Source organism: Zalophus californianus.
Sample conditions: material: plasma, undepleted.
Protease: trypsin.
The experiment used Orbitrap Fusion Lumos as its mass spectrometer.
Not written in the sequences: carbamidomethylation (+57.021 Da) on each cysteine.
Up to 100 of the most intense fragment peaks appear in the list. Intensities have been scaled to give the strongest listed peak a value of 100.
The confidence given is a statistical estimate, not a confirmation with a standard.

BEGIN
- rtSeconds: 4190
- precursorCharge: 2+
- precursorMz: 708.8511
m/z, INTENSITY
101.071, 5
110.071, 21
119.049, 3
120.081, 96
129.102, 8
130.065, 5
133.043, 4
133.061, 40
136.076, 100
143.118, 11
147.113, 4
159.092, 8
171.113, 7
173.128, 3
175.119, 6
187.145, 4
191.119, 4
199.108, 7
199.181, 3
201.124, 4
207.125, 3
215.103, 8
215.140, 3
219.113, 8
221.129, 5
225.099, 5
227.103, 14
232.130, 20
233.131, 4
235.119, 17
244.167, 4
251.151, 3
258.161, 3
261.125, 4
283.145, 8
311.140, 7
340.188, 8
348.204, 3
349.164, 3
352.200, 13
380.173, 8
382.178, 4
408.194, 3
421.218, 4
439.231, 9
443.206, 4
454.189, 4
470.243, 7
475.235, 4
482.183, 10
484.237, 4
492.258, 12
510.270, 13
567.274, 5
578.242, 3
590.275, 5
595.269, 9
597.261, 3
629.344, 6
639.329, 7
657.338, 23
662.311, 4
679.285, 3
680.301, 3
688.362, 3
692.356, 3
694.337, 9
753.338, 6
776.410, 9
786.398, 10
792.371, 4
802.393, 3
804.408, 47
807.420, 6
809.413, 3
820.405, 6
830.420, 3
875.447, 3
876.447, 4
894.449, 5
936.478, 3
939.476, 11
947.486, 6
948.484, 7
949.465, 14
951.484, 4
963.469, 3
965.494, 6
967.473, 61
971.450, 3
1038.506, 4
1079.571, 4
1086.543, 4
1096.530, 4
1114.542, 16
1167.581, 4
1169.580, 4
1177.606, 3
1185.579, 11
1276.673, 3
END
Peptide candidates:
1. TIHSAFFYFAVN: almost certain, 99%
Mods: none; Chemical formula: C70H93N15O17; Theoretical neutral mass: 1415.6874 Da; Explained intensity: 68%; Backbone bonds with an ion: 10 of 11; Observed mass: 1415.688 Da
Marked peaks: 110.07 (Imm-H), 120.08 (Imm-F), 133.06 (y1), 136.08 (Imm-Y), 143.12 (AV-CO internal), 171.11 (AV internal), 187.15 (a2), 191.12 (AF-CO internal), 215.10 (y2-NH3), 215.14 (b2), 219.11 (AF internal), 225.10 (HS internal), 232.13 (y2), 251.15 (IH internal), 283.15 (FY-CO internal), 311.14 (FY internal), 352.20 (b3), 382.18 (YFA internal), 421.22 (b4-H2O), 439.23 (b4), 443.21 (HSAF internal), 475.24 (b8-H2O++), 484.24 (b8++), 492.26 (b5-H2O), 510.27 (b5), 629.34 (a6), 639.33 (b6-H2O), 657.34 (b6), 776.41 (a7), 786.40 (b7-H2O), 804.41 (b7), 939.48 (a8), 949.47 (b8-H2O), 967.47 (b8), 1086.54 (a9), 1096.53 (b9-H2O), 1114.54 (b9), 1185.58 (b10)